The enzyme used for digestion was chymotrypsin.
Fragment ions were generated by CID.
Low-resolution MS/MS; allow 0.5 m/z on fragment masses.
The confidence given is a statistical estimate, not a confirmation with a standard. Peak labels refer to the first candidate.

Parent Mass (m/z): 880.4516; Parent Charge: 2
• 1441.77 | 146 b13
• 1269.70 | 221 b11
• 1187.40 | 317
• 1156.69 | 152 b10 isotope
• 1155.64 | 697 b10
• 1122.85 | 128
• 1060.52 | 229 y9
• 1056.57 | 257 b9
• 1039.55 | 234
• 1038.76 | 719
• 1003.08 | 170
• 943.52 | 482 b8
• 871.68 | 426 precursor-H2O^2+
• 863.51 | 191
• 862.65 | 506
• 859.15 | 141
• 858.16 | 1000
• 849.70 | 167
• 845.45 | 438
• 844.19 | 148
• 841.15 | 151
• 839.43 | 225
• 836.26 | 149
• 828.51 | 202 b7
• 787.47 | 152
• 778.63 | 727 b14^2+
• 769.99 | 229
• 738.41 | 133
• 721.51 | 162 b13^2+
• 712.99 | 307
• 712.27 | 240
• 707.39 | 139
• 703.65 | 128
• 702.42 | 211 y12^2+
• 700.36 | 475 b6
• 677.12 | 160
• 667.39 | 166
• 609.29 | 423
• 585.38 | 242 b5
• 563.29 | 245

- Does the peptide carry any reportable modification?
  No.

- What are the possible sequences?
  RVTVEDKDLVNTANW
Estimated probability: 0.99

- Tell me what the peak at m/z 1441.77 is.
  Peak m/z 1441.77 -> b13: the first 13 residues (RVTVEDKDLVNTA), charge 1+.